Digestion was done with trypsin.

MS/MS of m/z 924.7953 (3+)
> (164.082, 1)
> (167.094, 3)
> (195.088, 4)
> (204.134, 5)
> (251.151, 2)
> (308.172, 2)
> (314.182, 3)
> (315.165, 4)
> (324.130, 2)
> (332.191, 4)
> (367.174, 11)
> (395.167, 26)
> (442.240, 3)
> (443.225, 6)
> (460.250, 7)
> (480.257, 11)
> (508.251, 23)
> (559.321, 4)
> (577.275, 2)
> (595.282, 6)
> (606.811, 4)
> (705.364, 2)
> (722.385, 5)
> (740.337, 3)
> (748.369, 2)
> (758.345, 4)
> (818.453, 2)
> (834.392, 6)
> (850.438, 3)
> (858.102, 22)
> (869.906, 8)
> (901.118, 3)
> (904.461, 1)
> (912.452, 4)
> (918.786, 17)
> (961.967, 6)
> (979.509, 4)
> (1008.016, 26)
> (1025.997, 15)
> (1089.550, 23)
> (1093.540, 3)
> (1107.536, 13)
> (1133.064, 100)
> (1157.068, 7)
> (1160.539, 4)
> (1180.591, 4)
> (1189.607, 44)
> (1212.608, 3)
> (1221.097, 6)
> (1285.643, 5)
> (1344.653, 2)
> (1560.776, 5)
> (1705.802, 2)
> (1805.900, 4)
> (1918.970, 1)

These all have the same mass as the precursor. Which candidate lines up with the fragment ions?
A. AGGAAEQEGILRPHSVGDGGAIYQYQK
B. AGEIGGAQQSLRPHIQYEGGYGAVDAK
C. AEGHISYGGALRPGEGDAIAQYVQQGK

Best fit: C

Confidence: 0.99
Peaks accounted for: 167.094 GH-CO internal | 195.088 GH internal | 204.134 y2 | 251.151 HI internal | 308.172 GHI internal | 314.182 y3-H2O | 315.165 y3-NH3 | 324.130 EGH internal | 332.191 y3 | 367.174 a4 | 395.167 b4 | 442.240 y4-H2O | 443.225 y4-NH3 | 460.250 y4 | 480.257 a5 | 508.251 b5 | 559.321 y5 | 577.275 b6-H2O | 595.282 b6 | 606.811 b12^2 | 705.364 y6-NH3 | 722.385 y6 | 740.337 b7-H2O | 748.369 b15^2 | 758.345 b7 | 834.392 b17^2 | 850.438 y7 | 858.102 y25^3 | 869.906 b18^2 | 901.118 y26^3 | 904.461 y8-NH3 | 918.786 prec-H2O^3 | 961.967 b20^2 | 979.509 y19^2 | 1008.016 y20^2 | 1025.997 b21^2 | 1089.550 y21^2 | 1107.536 b22^2 | 1133.064 y22^2 | 1157.068 b23^2 | 1180.591 y23-H2O^2 | 1189.607 y23^2 | 1212.608 b12 | 1221.097 b24^2 | 1560.776 y15